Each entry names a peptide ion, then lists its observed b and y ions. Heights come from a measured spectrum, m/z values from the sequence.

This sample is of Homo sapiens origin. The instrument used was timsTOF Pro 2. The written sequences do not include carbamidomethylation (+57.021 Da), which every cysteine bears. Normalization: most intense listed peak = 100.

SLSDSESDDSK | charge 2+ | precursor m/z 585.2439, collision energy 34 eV
288.155 ... 69 = b3
349.172 ... 100 = y3
551.231 ... 30 = y5
619.257 ... 67 = b6
680.273 ... 43 = y6
767.305 ... 54 = y7
882.332 ... 34 = y8
969.364 ... 52 = y9

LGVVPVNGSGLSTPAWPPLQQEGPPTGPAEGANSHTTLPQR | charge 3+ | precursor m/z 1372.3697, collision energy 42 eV
400.230 ... 69 = y3
715.410 ... 31 = y6
944.469 ... 36 = y19^2
1290.644 ... 100 = y25^2
1535.822 ... 62 = b16

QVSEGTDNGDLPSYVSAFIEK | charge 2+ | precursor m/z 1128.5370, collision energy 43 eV
607.345 ... 87 = y5
694.377 ... 100 = y6
793.445 ... 57 = y7
1003.396 ... 36 = b10
1116.480 ... 89 = b11
1140.594 ... 57 = y10
1253.678 ... 18 = y11

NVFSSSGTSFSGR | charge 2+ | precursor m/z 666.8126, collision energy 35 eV
319.172 ... 38 = y3
361.187 ... 7 = b3
448.219 ... 30 = b4
466.241 ... 35 = y4
553.273 ... 32 = y5
654.321 ... 25 = y6
711.342 ... 100 = y7
798.374 ... 57 = y8
867.384 ... 32 = b9
885.406 ... 61 = y9
972.438 ... 62 = y10
1101.485 ... 9 = b11
1119.506 ... 35 = y11

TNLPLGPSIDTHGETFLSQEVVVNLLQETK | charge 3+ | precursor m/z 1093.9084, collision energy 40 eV
216.098 ... 63 = b2
377.203 ... 23 = y3
426.235 ... 41 = b4
505.262 ... 65 = y4
539.319 ... 100 = b5
596.340 ... 24 = b6
618.346 ... 70 = y5
731.430 ... 53 = y6
845.473 ... 23 = y7
893.509 ... 12 = b9
940.973 ... 80 = b18^2
944.541 ... 55 = y8
1017.541 ... 58 = y18^2
1043.609 ... 36 = y9
1119.058 ... 47 = b21^2
1142.678 ... 40 = y10
1168.592 ... 76 = b22^2
1218.126 ... 91 = b23^2
1275.148 ... 10 = b24^2
1342.693 ... 75 = y24^2
1371.203 ... 45 = y25^2
1399.779 ... 27 = y12
1476.272 ... 45 = y27^2

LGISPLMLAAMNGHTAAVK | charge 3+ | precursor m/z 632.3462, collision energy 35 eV
284.197 ... 72 = b3
317.218 ... 30 = y3
342.195 ... 47 = y7^2
388.255 ... 53 = y4
464.737 ... 66 = y9^2
489.303 ... 53 = y5
535.774 ... 40 = y11^2
581.366 ... 45 = b6
592.316 ... 34 = y12^2
626.362 ... 90 = y6
657.836 ... 100 = y13^2
683.383 ... 38 = y7
712.406 ... 32 = b7
714.379 ... 36 = y14^2
762.905 ... 99 = y15^2
797.426 ... 18 = y8
806.421 ... 15 = y16^2
825.490 ... 28 = b8
891.474 ... 49 = y18^2
928.467 ... 41 = y9
999.504 ... 31 = y10
1070.541 ... 40 = y11
1183.625 ... 62 = y12
1314.666 ... 23 = y13

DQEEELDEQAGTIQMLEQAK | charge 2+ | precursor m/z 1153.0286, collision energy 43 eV
475.251 ... 100 = y4
719.376 ... 14 = y6
744.305 ... 12 = b6
847.434 ... 71 = y7
988.374 ... 83 = b8
1061.566 ... 46 = y9
1118.587 ... 85 = y10

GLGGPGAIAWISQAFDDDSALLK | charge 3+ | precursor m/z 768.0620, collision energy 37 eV
228.134 ... 72 = b3
260.197 ... 62 = y2
510.267 ... 29 = b7
531.350 ... 100 = y5
623.351 ... 32 = b8
646.377 ... 47 = y6
694.388 ... 60 = b9
761.404 ... 64 = y7
876.431 ... 47 = y8
880.468 ... 32 = b10
993.552 ... 52 = b11
1009.515 ... 43 = y19^2
1023.499 ... 16 = y9
1080.584 ... 39 = b12
1094.536 ... 57 = y10
1208.642 ... 30 = b13
1222.595 ... 7 = y11
1309.627 ... 44 = y12

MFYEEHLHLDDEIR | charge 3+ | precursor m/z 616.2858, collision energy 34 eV
279.116 ... 57 = b2
417.246 ... 30 = y3
442.180 ... 47 = b3
449.225 ... 67 = y7^2
532.273 ... 38 = y4
574.296 ... 45 = y9^2
638.818 ... 72 = y10^2
647.299 ... 33 = y5
658.292 ... 28 = b10^2
703.339 ... 71 = y11^2
760.384 ... 36 = y6
784.871 ... 77 = y12^2
858.405 ... 63 = y13^2
897.442 ... 100 = y7
1010.527 ... 65 = y8
1087.467 ... 29 = b8
1147.585 ... 43 = y9